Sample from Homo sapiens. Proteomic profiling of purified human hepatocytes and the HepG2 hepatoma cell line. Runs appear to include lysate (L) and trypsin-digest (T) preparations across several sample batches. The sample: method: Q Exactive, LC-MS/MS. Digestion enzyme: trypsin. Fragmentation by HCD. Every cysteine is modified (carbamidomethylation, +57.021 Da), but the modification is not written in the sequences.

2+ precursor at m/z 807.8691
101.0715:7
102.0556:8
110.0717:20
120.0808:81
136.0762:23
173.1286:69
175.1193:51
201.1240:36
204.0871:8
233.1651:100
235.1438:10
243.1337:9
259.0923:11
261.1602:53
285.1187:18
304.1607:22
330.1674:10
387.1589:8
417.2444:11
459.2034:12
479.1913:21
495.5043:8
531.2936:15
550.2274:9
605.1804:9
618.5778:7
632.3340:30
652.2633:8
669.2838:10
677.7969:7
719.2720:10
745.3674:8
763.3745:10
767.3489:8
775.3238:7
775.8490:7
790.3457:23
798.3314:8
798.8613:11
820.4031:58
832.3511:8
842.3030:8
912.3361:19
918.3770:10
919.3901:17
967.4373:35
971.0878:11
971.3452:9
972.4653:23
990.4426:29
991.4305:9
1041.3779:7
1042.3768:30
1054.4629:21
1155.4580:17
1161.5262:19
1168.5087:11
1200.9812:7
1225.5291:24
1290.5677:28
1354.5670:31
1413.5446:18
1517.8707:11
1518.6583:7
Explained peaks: y1+ +R 175.1193, y2+ +E 304.1607, y3+ +L 417.2444, y4+ +N 531.2936, y5+ +T 632.3340, y6+ +M 763.3745, y7+ +G 820.4031, y8+ +M[Oxidation] 967.4373, y9+ +S 1054.4629, y10+ +N 1168.5087, y11+ +G 1225.5291, y12+ +E 1354.5670, y12++ 677.7969, b2+ +FL 261.1602, y6-H2O+ 745.3674, y11-CH4SO+ 1161.5262, y12-CH4SO+ 1290.5677, y12-NH3++ 669.2838, a2+ 233.1651, parent-H2O++ 798.8613, int. LE 243.1337, Imm-E 102.0556, Imm-F 120.0808
Possible peptides:
1. FLEGNSM[Oxidation]GMTNLER (prob. 99%)
Modified residues: oxidation on M7; Precursor error: +3.6 ppm; Intensity explained: 52%; Taxon: Homo sapiens